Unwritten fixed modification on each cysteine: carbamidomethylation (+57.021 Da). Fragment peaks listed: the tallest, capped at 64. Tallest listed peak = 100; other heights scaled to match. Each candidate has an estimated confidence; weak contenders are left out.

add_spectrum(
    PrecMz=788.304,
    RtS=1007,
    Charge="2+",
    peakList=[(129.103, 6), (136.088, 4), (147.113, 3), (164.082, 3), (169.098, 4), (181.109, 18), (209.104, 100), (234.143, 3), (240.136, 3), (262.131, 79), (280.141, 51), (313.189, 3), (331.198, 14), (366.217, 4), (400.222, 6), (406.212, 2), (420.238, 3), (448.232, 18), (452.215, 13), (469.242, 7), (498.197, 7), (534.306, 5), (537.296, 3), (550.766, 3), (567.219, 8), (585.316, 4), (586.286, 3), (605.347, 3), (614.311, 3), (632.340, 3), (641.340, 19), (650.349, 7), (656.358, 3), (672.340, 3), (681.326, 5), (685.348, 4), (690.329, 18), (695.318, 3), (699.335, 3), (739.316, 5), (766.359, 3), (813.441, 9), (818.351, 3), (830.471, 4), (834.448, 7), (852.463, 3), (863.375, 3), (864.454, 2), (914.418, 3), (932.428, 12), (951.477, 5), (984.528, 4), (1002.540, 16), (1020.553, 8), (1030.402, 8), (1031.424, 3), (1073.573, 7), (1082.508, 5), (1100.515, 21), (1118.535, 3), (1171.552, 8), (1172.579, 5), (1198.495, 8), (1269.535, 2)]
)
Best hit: HAAPAPS(ph)AKS(ph)S(ph)PSK
Match probability: 0.95
Taxon: Mus musculus
Measured neutral mass: 1574.593 Da
Order not shown by the fragments: H1-A2, P4-A5, P6-S10
Peak identities: 129.103 -> y1-H2O | 147.113 -> y1 | 169.098 -> internal AP | 181.109 -> a2 | 209.104 -> b2 | 234.143 -> y2 | 240.136 -> internal AAP | 262.131 -> b3-H2O | 280.141 -> b3 | 313.189 -> y3-H2O | 331.198 -> y3 | 400.222 -> y4-H3PO4 | 420.238 -> a5 | 448.232 -> b5 | 498.197 -> y4 | 567.219 -> y5-H3PO4 | 614.311 -> b7-H3PO4 | 685.348 -> b8-H3PO4 | 695.318 -> y6-H3PO4 | 739.316 -> prec-H3PO4++ | 766.359 -> y7-H3PO4 | 813.441 -> b9-H3PO4 | 1030.402 -> y9-H3PO4 | 1198.495 -> y11-H3PO4 | 1269.535 -> y12-H3PO4

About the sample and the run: Species: Mus musculus. The study tests whether the Src inhibitor peptide TAT-Cx43266-283 acts against lung cancer brain metastasis, using cancer stem cells from the murine LLC lung cancer line in vitro and as intracranial implants in immunocompetent mice. Phosphoproteomics of cells or brain tumour tissue was used to find signalling pathways changed by the peptide. Conditions of this sample: extract: phosphopeptides (titanium dioxide enrichment). Protease for the digest: trypsin. For these measurements the instrument was Q Exactive.